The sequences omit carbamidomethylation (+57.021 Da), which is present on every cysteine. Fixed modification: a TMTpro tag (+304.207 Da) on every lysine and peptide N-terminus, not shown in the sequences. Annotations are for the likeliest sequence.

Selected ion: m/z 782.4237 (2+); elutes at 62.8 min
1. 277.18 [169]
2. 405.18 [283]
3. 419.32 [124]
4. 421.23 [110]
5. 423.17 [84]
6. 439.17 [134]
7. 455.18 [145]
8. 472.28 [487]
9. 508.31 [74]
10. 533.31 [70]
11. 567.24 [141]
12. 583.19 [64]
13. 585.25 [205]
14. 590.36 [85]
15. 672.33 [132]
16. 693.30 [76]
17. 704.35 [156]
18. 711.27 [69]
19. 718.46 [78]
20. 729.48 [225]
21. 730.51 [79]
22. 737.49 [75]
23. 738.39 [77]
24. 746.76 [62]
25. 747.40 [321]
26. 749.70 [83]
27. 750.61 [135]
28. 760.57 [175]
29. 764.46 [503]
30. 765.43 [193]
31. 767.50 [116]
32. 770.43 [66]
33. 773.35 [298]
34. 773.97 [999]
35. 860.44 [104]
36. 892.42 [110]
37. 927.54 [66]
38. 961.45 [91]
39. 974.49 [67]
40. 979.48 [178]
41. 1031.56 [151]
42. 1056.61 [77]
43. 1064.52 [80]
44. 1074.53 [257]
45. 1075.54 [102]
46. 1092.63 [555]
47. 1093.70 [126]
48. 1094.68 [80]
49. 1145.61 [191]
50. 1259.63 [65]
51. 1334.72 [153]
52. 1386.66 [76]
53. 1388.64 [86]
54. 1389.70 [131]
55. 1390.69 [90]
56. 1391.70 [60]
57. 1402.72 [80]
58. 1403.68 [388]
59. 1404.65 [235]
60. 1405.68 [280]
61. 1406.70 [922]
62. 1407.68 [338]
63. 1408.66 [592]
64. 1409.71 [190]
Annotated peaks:
419.32 → b1+
455.18 → y4-NH3+
472.28 → y4+
533.31 → b2+
585.25 → y5+
590.36 → b3+
672.33 → y6+
704.35 → b4+
860.44 → y8+
892.42 → b6+
961.45 → b7-H2O+
974.49 → y9+
979.48 → b7+
1031.56 → y10+
1064.52 → a8+
1074.53 → b8-H2O+
1092.63 → b8+
1093.70 → b8+ isotope
1145.61 → y11+
1389.70 → b11+
1390.69 → b11+ isotope
ID: NNGNSTSLPLSR
ID confidence: 0.99
Close rivals: none close
Modifications: only the fixed ones
Elemental formula: C58[13C]7H111N19[15N]2O23
Monoisotopic mass: 1562.8337 Da
Error: -0.6 ppm
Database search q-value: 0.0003
Protein: OTU domain-containing protein 4 (OTUD4, Q01804)
Taxon: Homo sapiens
Residues whose order the peaks leave open: S5-T6, P9-S11

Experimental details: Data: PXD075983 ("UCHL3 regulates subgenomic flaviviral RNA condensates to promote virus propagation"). The sample was sourced from Homo sapiens. Recorded for this sample: strain: HEK293; material: streptavidin pulldown of cell lysate; extract: biotinylated proteins (BASU proximity labelling, streptavidin enrichment); mixed conditions: ZIKV sfRNA-BoxB or control RNA motif, Zika virus or mock infection. Proteins were proteolysed with trypsin. Acquired on Q Exactive HF with CID. The fragment scans are low resolution (about ±0.5 m/z).